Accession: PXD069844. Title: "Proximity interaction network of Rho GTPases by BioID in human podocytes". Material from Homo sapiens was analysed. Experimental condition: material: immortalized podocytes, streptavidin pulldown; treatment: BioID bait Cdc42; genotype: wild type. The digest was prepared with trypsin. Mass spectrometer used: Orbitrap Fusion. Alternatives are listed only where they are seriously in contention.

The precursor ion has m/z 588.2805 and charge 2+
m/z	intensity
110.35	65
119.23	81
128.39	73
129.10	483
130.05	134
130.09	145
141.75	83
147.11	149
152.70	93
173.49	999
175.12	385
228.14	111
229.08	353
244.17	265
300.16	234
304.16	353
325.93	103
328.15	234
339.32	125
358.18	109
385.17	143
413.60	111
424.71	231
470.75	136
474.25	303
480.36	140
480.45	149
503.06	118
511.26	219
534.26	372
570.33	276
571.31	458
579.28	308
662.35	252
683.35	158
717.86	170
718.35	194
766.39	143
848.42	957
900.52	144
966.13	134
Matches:
#1 [+27.9949]-AEVGEKTEER | 90%
PTMs: formylation on the N-terminus; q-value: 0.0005; Precursor neutral mass: 1174.546 Da; Order not fixed by the main ion series: A1-E2, T7-E8
Ion assignments: 175.12 y1, 229.08 b2, 300.16 a3, 304.16 y2, 328.15 b3, 385.17 b4, 424.71 y7++, 474.25 y8++, 534.26 y4, 579.28 prec-H2O++, 662.35 y5, 848.42 y7